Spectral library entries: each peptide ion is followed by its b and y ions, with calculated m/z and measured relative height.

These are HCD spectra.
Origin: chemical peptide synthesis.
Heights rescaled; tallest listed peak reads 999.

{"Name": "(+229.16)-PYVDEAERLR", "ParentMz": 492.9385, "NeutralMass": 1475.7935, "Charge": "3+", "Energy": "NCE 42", "MZ": [175.119, 222.656, 287.177, 288.203, 322.696, 327.223, 387.217, 444.304, 444.730, 490.286, 494.265, 573.347, 575.796, 589.355, 595.306, 644.384, 704.382, 773.426, 833.424, 888.453, 904.461, 987.522, 1033.504, 1150.585], "y": [779, 260, 30, 330, 500, 50, 809, 80, 40, 999, 70, 30, 70, 230, 50, 80, 569, 90, 110, 60, 30, 40, 20, 30], "annotation": ["y1+", "y3++", "y4++", "y2+", "y5++", "b1+", "y6++", "y3+", "y7++", "b2+", "y8++", "y4+", "y9++", "b3+", "b8++", "y5+", "b4+", "y6+", "b5+", "y7+", "b6+", "y8+", "b7+", "y9+"]}

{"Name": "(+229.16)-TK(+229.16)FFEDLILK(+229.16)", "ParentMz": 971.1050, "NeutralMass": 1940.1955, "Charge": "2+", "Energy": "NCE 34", "MZ": [331.218, 376.276, 489.360, 556.331, 602.444, 613.845, 670.387, 688.476, 715.528, 726.929, 783.471, 806.000, 830.555, 835.544, 959.597, 982.613, 1106.666, 1111.655, 1226.682, 1253.734, 1339.766, 1452.850, 1565.934, 1610.992], "y": [80, 739, 509, 20, 160, 400, 300, 220, 539, 160, 60, 100, 140, 150, 100, 130, 130, 190, 999, 130, 390, 390, 210, 50], "annotation": ["b1+", "y1+", "y2+", "b5++", "y3+", "b6++", "b7++", "b2+", "y4+", "b8++", "b9++", "y9++", "y5+", "b3+", "y6+", "b4+", "y7+", "b5+", "b6+", "y8+", "b7+", "b8+", "b9+", "y9+"]}

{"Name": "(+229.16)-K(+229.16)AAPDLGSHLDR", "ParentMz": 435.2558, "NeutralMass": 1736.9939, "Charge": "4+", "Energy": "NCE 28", "MZ": [175.119, 270.648, 290.146, 294.218, 314.164, 329.736, 342.675, 365.255, 399.217, 403.230, 445.931, 471.295, 505.257, 521.968, 527.837, 540.289, 556.347, 599.863, 627.321, 684.342], "y": [60, 170, 40, 10, 80, 10, 90, 110, 380, 150, 40, 999, 20, 30, 50, 60, 130, 90, 30, 50], "annotation": ["y1+", "y4++", "y2+", "b1++", "y5++", "b2++", "y6++", "b3++", "y7++", "y3+", "b9+++", "b5++", "y9++", "b11+++", "b6++", "y4+", "b7++", "b8++", "y5+", "y6+"]}

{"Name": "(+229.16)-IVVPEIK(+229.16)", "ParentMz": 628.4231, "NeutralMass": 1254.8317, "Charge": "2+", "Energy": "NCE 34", "MZ": [343.254, 358.231, 376.276, 442.323, 489.360, 541.391, 618.402, 715.455, 767.486, 814.524, 880.570, 913.592], "y": [390, 30, 150, 519, 150, 659, 30, 999, 80, 240, 40, 260], "annotation": ["b1+", "y4++", "y1+", "b2+", "y2+", "b3+", "y3+", "y4+", "b5+", "y5+", "b6+", "y6+"]}

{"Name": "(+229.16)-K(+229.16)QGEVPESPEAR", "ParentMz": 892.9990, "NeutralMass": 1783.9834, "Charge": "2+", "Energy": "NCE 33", "MZ": [175.119, 246.156, 472.251, 559.283, 587.428, 613.861, 657.377, 715.487, 770.425, 772.508, 785.379, 805.943, 901.551, 1000.619, 1070.511, 1198.570, 1226.714, 1313.747, 1539.842, 1610.879], "y": [330, 879, 230, 999, 440, 80, 170, 200, 160, 60, 629, 190, 689, 709, 190, 220, 559, 140, 220, 110], "annotation": ["y1+", "y2+", "y4+", "y5+", "b1+", "b7++", "b8++", "b2+", "b10++", "b3+", "y7+", "b11++", "b4+", "b5+", "y10+", "y11+", "b7+", "b8+", "b10+", "b11+"]}

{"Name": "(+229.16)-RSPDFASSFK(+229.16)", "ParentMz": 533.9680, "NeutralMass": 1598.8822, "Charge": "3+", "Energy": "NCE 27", "MZ": [193.639, 237.155, 262.176, 343.195, 376.276, 386.271, 416.729, 452.248, 495.764, 523.344, 539.280, 610.376, 612.814, 685.383, 697.408, 768.445, 903.489, 915.514], "y": [10, 50, 20, 999, 150, 10, 70, 130, 120, 200, 90, 110, 30, 20, 170, 30, 10, 230], "annotation": ["b1++", "b2++", "y2++", "b4++", "y1+", "b1+", "b5++", "b6++", "b7++", "y2+", "b8++", "y3+", "b9++", "b4+", "y4+", "y5+", "b6+", "y6+"]}

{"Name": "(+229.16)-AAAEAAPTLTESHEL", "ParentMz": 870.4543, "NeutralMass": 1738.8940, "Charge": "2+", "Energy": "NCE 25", "MZ": [301.207, 372.244, 398.203, 443.282, 485.235, 572.324, 614.278, 643.361, 714.398, 715.326, 740.386, 804.907, 912.499, 1025.583, 1026.510, 1097.547, 1126.631, 1168.584, 1255.673, 1342.705], "y": [40, 30, 170, 30, 150, 60, 60, 90, 280, 40, 300, 999, 40, 60, 110, 40, 50, 50, 110, 170], "annotation": ["b1+", "b2+", "y3+", "b3+", "y4+", "b4+", "y5+", "b5+", "b6+", "y6+", "b13++", "b14++", "b8+", "b9+", "y9+", "y10+", "b10+", "y11+", "b11+", "b12+"]}

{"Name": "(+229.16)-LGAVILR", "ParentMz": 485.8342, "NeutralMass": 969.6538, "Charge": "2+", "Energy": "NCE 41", "MZ": [175.119, 288.203, 343.254, 400.276, 401.287, 471.313, 500.355, 570.381, 571.393, 628.414, 683.465], "y": [779, 80, 110, 130, 60, 719, 40, 999, 170, 240, 340], "annotation": ["y1+", "y2+", "b1+", "b2+", "y3+", "b3+", "y4+", "b4+", "y5+", "y6+", "b5+"]}